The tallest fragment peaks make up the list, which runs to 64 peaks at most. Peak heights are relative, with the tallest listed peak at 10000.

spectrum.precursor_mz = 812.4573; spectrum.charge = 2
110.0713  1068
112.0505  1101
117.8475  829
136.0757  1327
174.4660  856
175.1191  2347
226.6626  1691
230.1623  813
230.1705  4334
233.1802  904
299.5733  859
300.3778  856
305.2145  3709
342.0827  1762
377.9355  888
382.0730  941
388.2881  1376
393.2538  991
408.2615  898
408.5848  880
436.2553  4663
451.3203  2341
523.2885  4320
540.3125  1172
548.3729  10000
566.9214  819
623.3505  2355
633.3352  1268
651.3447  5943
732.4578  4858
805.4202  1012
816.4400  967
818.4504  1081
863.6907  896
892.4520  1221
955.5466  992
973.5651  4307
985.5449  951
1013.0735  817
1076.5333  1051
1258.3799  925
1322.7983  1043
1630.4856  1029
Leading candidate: [TMTpro]-MSQPGSPSPK[TMTpro], 99%
PTMs: a TMTpro tag on the N-terminus and a TMTpro tag on K10; Elemental formula: C58[13C]14H120N14[15N]4O21S; Calculated mass: 1622.8947 Da; Share of listed intensity explained: 59%; Backbone bonds with an ion: 7 of 9; Taxon: Homo sapiens; Measured neutral mass: 1622.900 Da
Peak identities:
305.21	tag ion
408.26	a1
436.26	b1
451.32	y1
523.29	b2
548.37	y2
623.35	a3
633.34	b3-H2O
651.34	b3
732.46	y4
805.42	b5
892.45	b6
955.55	y7-H2O
973.57	y7
1076.53	b8

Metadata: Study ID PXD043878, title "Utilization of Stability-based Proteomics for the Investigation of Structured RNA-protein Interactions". The sample material stems from Homo sapiens. Conditions of this sample: strain: LNCaP; material: nuclear lysate. The protease here was trypsin. The peptide ions were fragmented by HCD; the mass spectrometer was Orbitrap Exploris 480.